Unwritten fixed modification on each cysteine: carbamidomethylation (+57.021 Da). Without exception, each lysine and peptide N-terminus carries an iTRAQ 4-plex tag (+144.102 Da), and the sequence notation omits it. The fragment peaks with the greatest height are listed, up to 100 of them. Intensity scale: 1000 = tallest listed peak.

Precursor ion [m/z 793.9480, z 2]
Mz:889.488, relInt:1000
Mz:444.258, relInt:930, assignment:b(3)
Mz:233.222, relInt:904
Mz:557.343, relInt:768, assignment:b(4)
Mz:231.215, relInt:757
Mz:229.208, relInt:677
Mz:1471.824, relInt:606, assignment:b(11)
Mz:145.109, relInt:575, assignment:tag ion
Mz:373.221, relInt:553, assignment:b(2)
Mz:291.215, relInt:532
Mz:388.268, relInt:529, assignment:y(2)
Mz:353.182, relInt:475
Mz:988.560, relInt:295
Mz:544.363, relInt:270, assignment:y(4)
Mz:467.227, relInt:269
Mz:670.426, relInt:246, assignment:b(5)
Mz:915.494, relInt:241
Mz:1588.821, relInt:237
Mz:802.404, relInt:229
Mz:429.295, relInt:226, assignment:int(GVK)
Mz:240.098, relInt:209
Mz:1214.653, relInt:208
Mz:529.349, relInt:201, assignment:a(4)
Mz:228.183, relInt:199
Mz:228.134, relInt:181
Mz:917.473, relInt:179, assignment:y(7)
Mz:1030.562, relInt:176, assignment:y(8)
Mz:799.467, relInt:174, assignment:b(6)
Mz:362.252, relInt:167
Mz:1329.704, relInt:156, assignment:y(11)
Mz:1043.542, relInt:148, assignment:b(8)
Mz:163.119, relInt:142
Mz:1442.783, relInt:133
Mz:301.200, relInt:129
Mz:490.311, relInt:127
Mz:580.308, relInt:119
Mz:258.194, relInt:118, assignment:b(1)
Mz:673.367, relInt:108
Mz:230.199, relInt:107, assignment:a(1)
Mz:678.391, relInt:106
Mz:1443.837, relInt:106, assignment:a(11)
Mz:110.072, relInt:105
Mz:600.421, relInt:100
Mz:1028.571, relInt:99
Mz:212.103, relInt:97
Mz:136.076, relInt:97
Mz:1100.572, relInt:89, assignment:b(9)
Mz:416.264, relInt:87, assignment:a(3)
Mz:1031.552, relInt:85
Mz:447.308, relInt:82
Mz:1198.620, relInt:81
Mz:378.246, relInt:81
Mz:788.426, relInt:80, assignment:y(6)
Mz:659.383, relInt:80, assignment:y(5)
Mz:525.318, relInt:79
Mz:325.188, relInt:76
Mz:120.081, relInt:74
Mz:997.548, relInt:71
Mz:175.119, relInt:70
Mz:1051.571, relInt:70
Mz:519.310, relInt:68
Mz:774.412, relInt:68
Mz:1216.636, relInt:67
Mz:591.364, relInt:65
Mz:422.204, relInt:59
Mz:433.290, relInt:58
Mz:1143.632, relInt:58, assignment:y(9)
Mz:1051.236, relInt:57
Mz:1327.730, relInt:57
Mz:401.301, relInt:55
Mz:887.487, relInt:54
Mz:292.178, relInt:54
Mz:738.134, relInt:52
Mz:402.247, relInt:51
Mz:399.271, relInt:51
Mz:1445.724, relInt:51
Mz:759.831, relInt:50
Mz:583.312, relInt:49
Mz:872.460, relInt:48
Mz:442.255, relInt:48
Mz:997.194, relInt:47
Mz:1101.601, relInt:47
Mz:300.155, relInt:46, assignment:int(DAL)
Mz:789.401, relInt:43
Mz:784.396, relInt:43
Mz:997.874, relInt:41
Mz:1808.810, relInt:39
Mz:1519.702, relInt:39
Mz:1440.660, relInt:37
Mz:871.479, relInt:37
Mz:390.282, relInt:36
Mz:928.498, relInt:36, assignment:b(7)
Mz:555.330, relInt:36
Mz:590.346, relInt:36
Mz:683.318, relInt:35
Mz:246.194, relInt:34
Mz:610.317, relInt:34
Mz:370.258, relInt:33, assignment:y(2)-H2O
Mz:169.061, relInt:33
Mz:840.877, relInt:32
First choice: IDALLEEN[+0.9840]GVKP
Probability: 0.99
Other candidates: none
Modifications: deamidation on N8 | Chemical formula: C65[13C]6H119N15[15N]2O23 | Intensity explained: 39% | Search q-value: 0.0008 | Measured neutral mass: 1585.881 Da

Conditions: Species sampled: Neisseria gonorrhoeae. Recorded for this sample: material: cells; medium: GC agar; time: 20 h growth; extract: whole-cell lysate, tryptic peptides; itraq channels: reference strain ATCC 49226 (114) and three cephalosporin-resistant clinical isolates (115, 116, 117). Enzyme: trypsin. Spectrometer: Q Exactive.